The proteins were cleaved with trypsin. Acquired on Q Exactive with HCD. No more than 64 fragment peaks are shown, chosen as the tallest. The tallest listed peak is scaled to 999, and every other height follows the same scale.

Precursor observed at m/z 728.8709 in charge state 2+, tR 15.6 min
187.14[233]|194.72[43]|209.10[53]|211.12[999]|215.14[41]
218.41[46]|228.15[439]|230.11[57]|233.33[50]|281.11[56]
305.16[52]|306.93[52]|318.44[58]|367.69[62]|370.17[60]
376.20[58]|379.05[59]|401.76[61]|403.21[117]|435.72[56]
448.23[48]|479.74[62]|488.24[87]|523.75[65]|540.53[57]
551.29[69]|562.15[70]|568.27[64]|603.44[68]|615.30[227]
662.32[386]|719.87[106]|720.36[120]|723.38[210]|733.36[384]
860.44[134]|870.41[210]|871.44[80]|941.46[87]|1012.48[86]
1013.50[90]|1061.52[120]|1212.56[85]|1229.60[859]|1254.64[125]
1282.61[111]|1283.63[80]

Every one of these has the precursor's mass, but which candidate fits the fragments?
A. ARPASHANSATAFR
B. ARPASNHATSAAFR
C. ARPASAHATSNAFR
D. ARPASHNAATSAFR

B, ARPASNHATSAAFR. Matched b and y ion counts: 7 for A, 11 for B, 6 for C and 9 for D.

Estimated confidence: high, 99%
Annotated peaks: 551.29: y5, 723.38: y7, 860.44: y8, 1061.52: y10, 1229.60: y12, 615.30: y12^2+, 228.15: b2, 367.69: b7^2+, 403.21: b8^2+, 568.27: b12^2+, 1282.61: b13, 305.16: y2-NH3, 376.20: y3-NH3, 1212.56: y12-NH3, 211.12: b2-NH3, 488.24: b10-H2O^2+, 523.75: b11-H2O^2+, 719.87: precursor-H2O^2+, 720.36: precursor-NH3^2+, 209.10: int(HA), 230.11: int(SAA), 370.17: int(PASN)